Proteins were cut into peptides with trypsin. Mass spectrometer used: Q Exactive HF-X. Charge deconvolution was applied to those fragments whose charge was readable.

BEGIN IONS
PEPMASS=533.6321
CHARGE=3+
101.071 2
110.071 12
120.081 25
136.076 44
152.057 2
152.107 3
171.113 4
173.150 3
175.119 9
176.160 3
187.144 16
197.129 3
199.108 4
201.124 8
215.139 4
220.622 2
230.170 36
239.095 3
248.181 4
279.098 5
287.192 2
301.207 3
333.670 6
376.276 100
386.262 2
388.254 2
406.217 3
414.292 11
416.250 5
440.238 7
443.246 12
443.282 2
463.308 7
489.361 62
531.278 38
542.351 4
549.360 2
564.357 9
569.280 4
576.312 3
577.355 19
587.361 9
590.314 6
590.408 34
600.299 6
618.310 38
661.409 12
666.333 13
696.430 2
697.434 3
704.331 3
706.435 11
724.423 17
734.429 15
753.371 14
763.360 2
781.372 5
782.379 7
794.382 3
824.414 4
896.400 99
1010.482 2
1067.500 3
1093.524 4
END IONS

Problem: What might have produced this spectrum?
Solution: (+229.16)-WDSYDLTIK(+229.16) [99%]

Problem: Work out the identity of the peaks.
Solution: 376.276 [y1]; 489.361 [y2]; 590.408 [y3]; 416.250 [b1]; 531.278 [b2]; 618.310 [b3]; 781.372 [b4]; 896.400 [b5]; 287.192 [y3-NH3++]; 600.299 [b3-H2O]; 763.360 [b4-H2O]; 388.254 [a1]; 590.314 [a3]; 187.144 [internal-LT-CO]; 197.129 [internal-LT-H2O]; 215.139 [internal-LT]; 279.098 [internal-YD]; 136.076 [immonium Y]; 230.170 [whole tag]

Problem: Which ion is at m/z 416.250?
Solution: The ion observed at m/z 416.250 is b1. It represents the first residue (W), charge 1+.

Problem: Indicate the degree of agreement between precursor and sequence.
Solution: The calculated m/z is 533.6325, so the error is -0.8 ppm.

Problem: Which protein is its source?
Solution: Protocadherin-1 (PCDH1, Q08174), residues 243 to 251.

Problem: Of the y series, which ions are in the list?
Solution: y1, y2 and y3.